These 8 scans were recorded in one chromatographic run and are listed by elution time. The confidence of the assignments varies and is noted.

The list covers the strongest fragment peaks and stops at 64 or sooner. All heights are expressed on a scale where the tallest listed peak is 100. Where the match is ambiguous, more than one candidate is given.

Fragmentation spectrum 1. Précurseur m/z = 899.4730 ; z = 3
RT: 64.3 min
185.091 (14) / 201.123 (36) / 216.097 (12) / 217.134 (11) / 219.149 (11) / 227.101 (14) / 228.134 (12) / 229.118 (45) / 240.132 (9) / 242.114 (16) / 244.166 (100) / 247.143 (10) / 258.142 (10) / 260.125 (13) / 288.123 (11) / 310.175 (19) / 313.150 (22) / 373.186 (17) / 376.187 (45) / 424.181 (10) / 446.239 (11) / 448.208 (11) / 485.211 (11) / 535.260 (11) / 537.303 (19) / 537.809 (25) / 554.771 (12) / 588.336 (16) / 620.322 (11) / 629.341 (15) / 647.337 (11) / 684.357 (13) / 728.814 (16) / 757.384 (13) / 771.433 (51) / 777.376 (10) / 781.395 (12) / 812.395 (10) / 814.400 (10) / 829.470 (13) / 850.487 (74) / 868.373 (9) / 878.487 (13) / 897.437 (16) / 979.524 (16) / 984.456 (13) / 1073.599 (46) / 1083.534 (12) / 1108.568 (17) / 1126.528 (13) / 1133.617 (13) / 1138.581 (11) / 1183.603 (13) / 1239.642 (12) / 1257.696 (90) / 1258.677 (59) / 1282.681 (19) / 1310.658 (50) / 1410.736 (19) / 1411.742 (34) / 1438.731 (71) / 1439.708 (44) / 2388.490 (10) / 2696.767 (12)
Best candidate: TASAETPRPSQLAQPSPFQLSASVPK isolated at M+1 - 45%; else TASAETPRPSQLAQ[Deamidated]PSPFQLSASVPK - 45%
The extra dalton could be deamidation or an isotope peak.
Assignments under the best match: y2 244.166 | y12 1257.696 | b14 1438.731 | b13 1310.658 | y10 1073.599 | a14 isotope 1411.742 | y10^2+ isotope 537.809 | b4-18 313.150 | a14 1410.736 | y10^2+ 537.303 | a13 1282.681 | int(PFQ) 373.186 | b3-18 242.114 | y6 588.336 | y12^2+ 629.341 | y13-18^2+ 684.357 | b3 260.125 | y8 829.470 | b11 1126.528 | b12 1239.642 | b11-18^2+ 554.771 | b12^2+ 620.322 | b13-17^2+ 647.337 | b8 814.400

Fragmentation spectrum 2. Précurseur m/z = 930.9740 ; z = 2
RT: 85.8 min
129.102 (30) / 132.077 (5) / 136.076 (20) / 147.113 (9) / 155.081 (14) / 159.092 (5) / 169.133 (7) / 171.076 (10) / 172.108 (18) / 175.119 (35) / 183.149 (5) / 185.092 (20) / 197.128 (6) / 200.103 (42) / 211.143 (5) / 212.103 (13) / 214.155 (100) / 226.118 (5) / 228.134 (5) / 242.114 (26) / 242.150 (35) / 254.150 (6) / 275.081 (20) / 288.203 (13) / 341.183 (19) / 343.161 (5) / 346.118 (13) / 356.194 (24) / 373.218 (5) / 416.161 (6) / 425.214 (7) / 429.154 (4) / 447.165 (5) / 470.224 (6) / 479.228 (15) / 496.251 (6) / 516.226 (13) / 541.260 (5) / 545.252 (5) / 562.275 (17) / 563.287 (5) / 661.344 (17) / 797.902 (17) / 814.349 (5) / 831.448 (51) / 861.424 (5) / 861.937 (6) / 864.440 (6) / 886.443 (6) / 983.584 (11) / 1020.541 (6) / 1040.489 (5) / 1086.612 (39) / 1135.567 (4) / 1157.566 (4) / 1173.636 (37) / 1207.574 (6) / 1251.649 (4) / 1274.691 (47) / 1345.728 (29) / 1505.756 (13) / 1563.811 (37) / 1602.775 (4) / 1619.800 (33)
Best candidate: [Carbamidomethyl]-AINC[Carbamidomethyl]ATSGVVGLVNC[Carbamidomethyl]LR - 70%; else another sequence or form - 30%
Assignments: a2 214.155 | y7 831.448 | y12 1274.691 | y10 1086.612 | y11 1173.636 | b2 242.150 | y1 175.119 | y15 1619.800 | y13 1345.728 | b3 356.194 | int(NC[Carbamidomethyl]) 275.081 | y4 562.275 | y5 661.344 | y2 288.203 | y14 1505.756 | int(NC[Carbamidomethyl]A) 346.118 | b4 516.226 | int(IN) 228.134 | y4-17 545.252 | b8-18 814.349 | int(NC[Carbamidomethyl]AT) 447.165 | y15-17 1602.775

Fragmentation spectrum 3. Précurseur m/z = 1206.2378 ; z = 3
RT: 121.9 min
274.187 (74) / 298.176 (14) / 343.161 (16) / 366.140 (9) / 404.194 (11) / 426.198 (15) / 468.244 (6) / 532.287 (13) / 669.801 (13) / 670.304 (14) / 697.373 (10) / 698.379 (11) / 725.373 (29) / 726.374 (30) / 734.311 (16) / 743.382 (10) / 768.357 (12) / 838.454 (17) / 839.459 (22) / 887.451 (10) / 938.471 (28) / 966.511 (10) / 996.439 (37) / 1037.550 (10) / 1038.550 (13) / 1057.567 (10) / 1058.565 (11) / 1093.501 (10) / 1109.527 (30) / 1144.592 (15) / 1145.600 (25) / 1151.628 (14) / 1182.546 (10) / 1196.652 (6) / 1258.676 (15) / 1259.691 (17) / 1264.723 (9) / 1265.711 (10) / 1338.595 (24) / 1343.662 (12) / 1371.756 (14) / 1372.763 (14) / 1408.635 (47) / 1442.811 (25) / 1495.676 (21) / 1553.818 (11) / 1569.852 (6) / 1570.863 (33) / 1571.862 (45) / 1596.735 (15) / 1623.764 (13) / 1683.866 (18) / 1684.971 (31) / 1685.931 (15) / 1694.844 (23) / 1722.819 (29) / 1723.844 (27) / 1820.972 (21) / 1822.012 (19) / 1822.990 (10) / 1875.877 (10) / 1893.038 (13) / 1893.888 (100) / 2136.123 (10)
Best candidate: EGREFDYVINDLTAVPISTSPEEDSTWEFLR isolated at M+1 - 85%; else another sequence or form - 15%
Assignments: y16 1893.888 | y11 1408.635 | b8 996.439 | b9 1109.527 | b15 1722.819 | y7 938.471 | b11 1338.595 | a15 1694.844 | y12 1495.676 | b6 734.311 | int(IND) 343.161 | int(PIS) 298.176 | b11^2+ isotope 670.304 | b14 1623.764 | b11^2+ 669.801 | b13-17^2+ 768.357 | y16-18 1875.877 | y9 1182.546

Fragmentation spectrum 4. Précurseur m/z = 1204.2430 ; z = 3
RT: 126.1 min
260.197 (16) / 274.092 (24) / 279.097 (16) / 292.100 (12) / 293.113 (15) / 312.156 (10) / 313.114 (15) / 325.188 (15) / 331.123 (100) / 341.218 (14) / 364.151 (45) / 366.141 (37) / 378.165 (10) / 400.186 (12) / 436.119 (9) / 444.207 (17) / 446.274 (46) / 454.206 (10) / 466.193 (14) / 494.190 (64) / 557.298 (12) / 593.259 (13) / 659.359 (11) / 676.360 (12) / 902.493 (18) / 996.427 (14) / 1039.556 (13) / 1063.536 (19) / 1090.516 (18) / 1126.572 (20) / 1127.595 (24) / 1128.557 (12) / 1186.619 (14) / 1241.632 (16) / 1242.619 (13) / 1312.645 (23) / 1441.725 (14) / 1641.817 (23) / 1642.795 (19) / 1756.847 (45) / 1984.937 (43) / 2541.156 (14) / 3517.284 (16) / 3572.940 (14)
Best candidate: NTDYVYEALLNTDIDIDSLEADSHLDEVWIK isolated at M+1 - 80%; else NTDYVYEALLN[Deamidated]TDIDIDSLEADSHLDEVWIK - 10%
The extra dalton could be deamidation or an isotope peak.
Assignments under the best match: b3 331.123 | b4 494.190 | y3 446.274 | int(YEA) 364.151 | y15 1756.847 | y17 1984.937 | y14 1641.817 | y11 1312.645 | y9 1126.572 | y7 902.493 | int(LNTD) 444.207 | y2 260.197 | int(DY) 279.097 | y10 1241.632 | b3-18 313.114 | int(YE) 293.113 | a4 466.193 | int(LLN) 341.218 | y8 1039.556 | b5 593.259 | int(DYV) 378.165

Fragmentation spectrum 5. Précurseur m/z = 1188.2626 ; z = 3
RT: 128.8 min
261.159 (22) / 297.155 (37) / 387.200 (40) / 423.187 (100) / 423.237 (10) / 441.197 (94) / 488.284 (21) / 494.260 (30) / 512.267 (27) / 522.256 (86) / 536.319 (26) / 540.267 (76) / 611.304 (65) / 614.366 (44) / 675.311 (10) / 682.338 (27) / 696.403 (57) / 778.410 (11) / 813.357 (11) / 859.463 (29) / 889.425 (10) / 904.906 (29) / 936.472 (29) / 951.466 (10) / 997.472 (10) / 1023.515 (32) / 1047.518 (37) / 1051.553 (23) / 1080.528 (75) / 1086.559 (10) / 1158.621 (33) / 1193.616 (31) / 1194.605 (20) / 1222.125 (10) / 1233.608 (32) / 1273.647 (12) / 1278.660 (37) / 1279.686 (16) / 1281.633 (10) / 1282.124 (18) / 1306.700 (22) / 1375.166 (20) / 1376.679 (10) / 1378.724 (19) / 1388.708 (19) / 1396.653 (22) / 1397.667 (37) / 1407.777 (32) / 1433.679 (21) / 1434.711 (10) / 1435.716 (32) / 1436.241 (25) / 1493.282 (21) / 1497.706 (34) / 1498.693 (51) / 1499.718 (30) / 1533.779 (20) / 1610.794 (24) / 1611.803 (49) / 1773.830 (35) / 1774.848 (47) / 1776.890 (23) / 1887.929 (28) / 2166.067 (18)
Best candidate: RFPFATDNDSTNEELAIAYVLIGSGLYDEAIR isolated at M+2 - 60%; else another sequence or form - 40%
Assignments: y10 1080.528 | y28-17^2+ 1498.693 | y9 1023.515 | y11 1193.616 | b16^2+ 904.906 | y8 936.472 | y9^2+ 512.267 | y12 1306.700 | y4 488.284

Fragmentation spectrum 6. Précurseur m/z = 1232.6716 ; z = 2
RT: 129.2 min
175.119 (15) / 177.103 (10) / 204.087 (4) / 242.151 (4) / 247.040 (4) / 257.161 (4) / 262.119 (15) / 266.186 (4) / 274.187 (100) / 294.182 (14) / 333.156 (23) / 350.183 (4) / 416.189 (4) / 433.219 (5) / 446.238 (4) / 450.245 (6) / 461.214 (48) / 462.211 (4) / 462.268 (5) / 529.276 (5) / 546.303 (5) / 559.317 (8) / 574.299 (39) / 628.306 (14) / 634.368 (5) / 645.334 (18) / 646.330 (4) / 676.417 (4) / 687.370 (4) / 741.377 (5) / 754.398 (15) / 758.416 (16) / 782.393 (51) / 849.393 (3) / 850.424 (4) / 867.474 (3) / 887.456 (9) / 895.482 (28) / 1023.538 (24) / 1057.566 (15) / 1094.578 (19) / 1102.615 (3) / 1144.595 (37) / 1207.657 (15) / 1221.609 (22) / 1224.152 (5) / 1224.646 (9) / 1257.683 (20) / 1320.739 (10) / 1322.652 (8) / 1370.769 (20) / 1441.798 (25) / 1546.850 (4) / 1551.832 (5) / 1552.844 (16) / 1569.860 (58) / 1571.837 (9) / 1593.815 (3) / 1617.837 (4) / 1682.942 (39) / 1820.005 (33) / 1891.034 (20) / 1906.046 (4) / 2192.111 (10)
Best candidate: [Carbamidomethyl]-FGAQLAHIQALISGIEAQLGDVR - 75%; else another sequence or form - 25%
Assignments: y2 274.187 | y15 1569.860 | b7 782.393 | b4 461.214 | b5 574.299 | y16 1682.942 | y11 1144.595 | y17 1820.005 | b8 895.482 | y14 1441.798 | b9 1023.538 | b3 333.156 | y12 1257.683 | y18 1891.034 | y13 1370.769 | b10 1094.578 | b6 645.334 | y15-17 1552.844 | y7 758.416 | y10 1057.566 | b2 262.119 | a7 754.398 | b11 1207.657 | y1 175.119 | b6-17 628.306 | a1 177.103 | b12 1320.739 | y8 887.456 | precursor-17^2+ isotope 1224.646 | y5 559.317 | int(QLAH) 450.245 | a5 546.303 | y15-18 1551.832 | a4 433.219 | precursor-17^2+ 1224.152 | y2-17 257.161 | y4 446.238 | y6 687.370 | int(QL) 242.151

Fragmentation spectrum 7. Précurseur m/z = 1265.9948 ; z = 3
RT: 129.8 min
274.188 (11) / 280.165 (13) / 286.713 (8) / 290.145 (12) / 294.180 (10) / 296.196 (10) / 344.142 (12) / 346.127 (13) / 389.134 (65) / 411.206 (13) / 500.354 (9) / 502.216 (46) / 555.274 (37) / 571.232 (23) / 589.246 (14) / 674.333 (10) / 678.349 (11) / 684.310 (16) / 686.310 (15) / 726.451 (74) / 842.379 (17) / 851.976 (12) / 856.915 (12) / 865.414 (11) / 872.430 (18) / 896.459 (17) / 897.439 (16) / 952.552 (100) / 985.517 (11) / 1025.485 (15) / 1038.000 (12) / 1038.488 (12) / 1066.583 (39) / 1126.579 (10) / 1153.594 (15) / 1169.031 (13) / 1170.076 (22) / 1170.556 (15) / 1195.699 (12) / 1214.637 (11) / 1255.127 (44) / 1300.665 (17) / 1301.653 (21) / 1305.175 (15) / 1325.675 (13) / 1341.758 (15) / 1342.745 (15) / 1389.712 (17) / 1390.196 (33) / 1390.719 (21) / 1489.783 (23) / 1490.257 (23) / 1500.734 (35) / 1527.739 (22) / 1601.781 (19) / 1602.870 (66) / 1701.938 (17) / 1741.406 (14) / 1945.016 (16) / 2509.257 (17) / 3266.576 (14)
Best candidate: ISIPMC[Carbamidomethyl]LSLGLVGLSFC[Carbamidomethyl]GADVGGFFKNPEPELLVR isolated at M+3 - 90%
Assignments: y8 952.552 | y6 726.451 | y14 1602.870 | int(PMC[Carbamidomethyl]) 389.134 | int(IPMC[Carbamidomethyl]) 502.216 | y23^2+ 1255.127 | y9 1066.583 | y28^2+ 1489.783 | y21^2+ 1170.076 | y23 2509.257 | y15 1701.938 | y26^2+ 1389.712 | b6-18 684.310 | y18 1945.016 | y11 1341.758 | int(PMC[Carbamidomethyl]LS) 589.246 | y2 274.188 | y20^2+ 1126.579 | b3-18 296.196 | y4 500.354

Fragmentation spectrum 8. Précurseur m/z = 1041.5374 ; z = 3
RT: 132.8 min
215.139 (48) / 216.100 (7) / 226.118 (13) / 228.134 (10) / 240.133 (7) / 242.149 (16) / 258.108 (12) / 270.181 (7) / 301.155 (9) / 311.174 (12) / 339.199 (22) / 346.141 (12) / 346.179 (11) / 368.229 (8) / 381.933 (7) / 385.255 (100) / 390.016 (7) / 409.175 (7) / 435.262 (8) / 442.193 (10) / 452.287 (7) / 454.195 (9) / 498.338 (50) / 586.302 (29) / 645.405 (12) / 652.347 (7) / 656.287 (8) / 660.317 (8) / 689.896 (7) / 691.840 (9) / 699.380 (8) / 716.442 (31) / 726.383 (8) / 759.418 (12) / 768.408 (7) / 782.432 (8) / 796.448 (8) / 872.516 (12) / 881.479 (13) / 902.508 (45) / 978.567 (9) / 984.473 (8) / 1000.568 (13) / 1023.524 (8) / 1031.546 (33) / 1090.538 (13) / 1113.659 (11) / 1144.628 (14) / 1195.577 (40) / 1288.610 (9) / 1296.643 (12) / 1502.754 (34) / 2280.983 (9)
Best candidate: AGAC[Carbamidomethyl]LLLTVLDYDTLGADDLEGEAFLPLR isolated at M+1 - 90%
Assignments: y3 385.255 | y4 498.338 | int(LT) 215.139 | y8 902.508 | y14 1502.754 | y9 1031.546 | y6 716.442 | b6 586.302 | int(LGA) 242.149 | y10 1144.628 | b9-18 881.479 | y5 645.405 | int(GEA) 258.108 | b8-18 782.432 | y3-17 368.229 | b7 699.380

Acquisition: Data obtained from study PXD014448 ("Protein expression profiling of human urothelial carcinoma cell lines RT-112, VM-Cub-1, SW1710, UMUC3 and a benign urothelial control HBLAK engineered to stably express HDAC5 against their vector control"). Material from Homo sapiens was analysed. Sample conditions: strain: VM-CUB-1; material: cultured cells; genotype: empty vector control; health: urothelial carcinoma; medium: DMEM GlutaMAX with 10% fetal calf serum. Proteins were subjected to digestion with trypsin. Setup: Q Exactive, HCD.